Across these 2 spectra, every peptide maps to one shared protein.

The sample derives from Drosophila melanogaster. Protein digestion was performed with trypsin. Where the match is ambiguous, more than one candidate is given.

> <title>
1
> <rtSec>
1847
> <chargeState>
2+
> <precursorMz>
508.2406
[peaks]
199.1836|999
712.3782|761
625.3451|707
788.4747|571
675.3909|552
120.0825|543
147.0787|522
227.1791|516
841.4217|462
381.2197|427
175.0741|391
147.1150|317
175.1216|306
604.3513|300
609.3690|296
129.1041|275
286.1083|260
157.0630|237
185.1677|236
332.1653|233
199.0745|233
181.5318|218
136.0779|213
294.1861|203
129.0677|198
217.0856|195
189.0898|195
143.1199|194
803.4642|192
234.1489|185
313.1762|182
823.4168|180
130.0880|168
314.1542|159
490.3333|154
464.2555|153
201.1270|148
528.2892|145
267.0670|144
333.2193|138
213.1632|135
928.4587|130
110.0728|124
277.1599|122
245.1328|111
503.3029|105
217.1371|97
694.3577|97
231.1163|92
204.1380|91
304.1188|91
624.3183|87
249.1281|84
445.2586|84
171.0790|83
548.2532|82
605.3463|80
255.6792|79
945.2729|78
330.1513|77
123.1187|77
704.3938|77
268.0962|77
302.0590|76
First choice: SSESPFSFK [confident, 99%]
Marked peaks: 147.1150 [y1] | 294.1861 [y2] | 381.2197 [y3] | 528.2892 [y4] | 625.3451 [y5] | 313.1762 [y5^2] | 712.3782 [y6] | 841.4217 [y7] | 928.4587 [y8] | 175.0741 [b2] | 304.1188 [b3] | 129.1041 [y1-18] | 130.0880 [y1-17] | 277.1599 [y2-17] | 823.4168 [y7-18] | 157.0630 [b2-18] | 286.1083 [b3-18] | 147.0787 [a2] | 314.1542 [int. SPF-18] | 332.1653 [int. SPF] | 120.0825 [F immonium]

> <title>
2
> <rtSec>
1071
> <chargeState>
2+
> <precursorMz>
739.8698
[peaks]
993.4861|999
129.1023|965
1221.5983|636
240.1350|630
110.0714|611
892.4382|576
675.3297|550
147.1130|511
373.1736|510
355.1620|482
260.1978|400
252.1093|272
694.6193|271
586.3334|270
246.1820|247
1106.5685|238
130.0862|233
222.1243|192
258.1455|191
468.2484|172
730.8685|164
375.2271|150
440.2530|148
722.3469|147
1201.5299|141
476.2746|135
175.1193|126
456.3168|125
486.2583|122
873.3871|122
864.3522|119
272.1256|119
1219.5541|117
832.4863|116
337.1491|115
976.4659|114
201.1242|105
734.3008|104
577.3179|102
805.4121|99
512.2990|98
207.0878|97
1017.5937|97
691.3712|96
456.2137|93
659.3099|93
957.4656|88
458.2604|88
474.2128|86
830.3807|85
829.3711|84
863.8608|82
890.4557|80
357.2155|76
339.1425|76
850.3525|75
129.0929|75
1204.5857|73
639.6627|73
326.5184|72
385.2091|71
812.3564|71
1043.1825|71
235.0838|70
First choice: EKDITSNNTTDLK [confident, 99%]
Marked peaks: 147.1130 [y1] | 260.1978 [y2] | 375.2271 [y3] | 476.2746 [y4] | 577.3179 [y5] | 691.3712 [y6] | 805.4121 [y7] | 892.4382 [y8] | 993.4861 [y9] | 1106.5685 [y10] | 1221.5983 [y11] | 258.1455 [b2] | 373.1736 [b3] | 486.2583 [b4] | 1219.5541 [b11] | 129.1023 [y1-18] | 130.0862 [y1-17] | 357.2155 [y3-18] | 458.2604 [y4-18] | 976.4659 [y9-17] | 1204.5857 [y11-17] | 240.1350 [b2-18] | 355.1620 [b3-18] | 468.2484 [b4-18] | 1201.5299 [b11-18] | 730.8685 [precursor-18^2]

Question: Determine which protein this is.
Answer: E3 SUMO-protein ligase RanBP2 (Nup358, A0A0B4K7J2).